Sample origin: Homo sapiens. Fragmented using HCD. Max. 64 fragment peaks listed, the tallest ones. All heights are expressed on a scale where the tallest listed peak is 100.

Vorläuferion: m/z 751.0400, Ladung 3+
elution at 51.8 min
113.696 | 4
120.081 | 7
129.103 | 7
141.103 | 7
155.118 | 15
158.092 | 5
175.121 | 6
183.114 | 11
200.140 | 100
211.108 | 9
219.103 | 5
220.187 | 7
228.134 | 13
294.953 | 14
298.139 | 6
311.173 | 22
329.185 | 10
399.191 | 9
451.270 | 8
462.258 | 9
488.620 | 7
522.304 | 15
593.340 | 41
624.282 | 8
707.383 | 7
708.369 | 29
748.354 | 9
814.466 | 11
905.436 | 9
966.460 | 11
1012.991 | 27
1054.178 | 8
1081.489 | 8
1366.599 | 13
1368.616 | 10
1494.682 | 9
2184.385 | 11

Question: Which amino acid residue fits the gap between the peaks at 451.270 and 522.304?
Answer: gap=71.034; residue=alanine (A); residue mass=71.037

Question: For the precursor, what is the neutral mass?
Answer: First m/z − 1.00728, then × 3: 2250.098 Da.

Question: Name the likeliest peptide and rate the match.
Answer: NITLDSIKGEVDEEDAALYR, probability 0.99

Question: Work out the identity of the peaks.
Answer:
* 175.121 = y1
* 451.270 = y3
* 522.304 = y4
* 593.340 = y5
* 708.369 = y6
* 966.460 = y8
* 1081.489 = y9
* 1366.599 = y12
* 1494.682 = y13
* 905.436 = y16++
* 228.134 = b2
* 329.185 = b3
* 158.092 = y1-NH3
* 211.108 = b2-NH3
* 311.173 = b3-H2O
* 200.140 = a2

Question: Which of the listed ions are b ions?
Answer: b2 and b3.

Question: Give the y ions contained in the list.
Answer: y1, y3, y4, y5, y6, y8, y9, y12, y13 and y16.